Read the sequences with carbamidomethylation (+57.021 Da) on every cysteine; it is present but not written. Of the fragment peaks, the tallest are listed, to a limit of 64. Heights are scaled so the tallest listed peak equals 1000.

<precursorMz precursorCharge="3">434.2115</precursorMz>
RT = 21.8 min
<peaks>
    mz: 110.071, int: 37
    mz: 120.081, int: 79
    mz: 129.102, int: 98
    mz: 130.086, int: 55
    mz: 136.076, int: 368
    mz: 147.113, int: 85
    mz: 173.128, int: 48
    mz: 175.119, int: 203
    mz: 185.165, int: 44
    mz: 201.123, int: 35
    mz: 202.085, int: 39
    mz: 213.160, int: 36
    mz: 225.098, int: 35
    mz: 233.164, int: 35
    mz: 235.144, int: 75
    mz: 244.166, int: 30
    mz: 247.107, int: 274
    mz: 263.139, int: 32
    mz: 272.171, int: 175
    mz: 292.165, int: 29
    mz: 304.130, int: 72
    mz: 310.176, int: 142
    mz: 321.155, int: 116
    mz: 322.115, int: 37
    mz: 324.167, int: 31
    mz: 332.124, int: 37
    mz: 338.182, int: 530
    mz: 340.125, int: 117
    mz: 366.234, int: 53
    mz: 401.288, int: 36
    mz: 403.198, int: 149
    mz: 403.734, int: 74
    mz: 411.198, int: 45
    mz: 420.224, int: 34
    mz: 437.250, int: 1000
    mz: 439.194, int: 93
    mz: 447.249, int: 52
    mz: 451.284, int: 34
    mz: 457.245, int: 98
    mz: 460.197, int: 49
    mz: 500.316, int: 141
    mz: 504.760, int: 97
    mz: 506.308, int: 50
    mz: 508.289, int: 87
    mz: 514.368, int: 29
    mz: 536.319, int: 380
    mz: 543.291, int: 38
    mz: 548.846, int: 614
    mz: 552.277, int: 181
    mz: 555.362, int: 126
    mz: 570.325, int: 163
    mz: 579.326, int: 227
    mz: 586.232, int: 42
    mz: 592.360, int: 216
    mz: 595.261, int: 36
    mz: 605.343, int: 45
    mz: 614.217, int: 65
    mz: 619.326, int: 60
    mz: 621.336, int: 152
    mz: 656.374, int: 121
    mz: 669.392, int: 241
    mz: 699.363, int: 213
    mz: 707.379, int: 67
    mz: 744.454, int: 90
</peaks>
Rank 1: EYDSHVLFYK (very strong, 99%)
Mods: none | Mass error: -0.7 ppm | Explained intensity: 21% | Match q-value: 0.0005 | Measured neutral mass: 1299.613 Da | Order taken from the database: E1-Y2
Marked peaks:
immonium H: 110.071
immonium F: 120.081
y1-H2O: 129.102
y1-NH3: 130.086
immonium Y: 136.076
y1: 147.113
y2-H2O: 292.165
y2: 310.176
y6++: 403.734
y7++: 447.249
y3: 457.245
y8++: 504.760
y4: 570.325
b5-H2O: 614.217
y5: 669.392

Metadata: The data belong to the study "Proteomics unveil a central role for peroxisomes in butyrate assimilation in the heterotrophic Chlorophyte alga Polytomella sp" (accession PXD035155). The sample was obtained from Polytomella sp. SAG 198.80. Conditions of this sample: strain: SAG 198.80; material: cells; medium: HAP medium with acetate (1 gC/L); time: exponential growth phase. Enzymatic digestion was performed using trypsin. Instrument used: Q Exactive HF.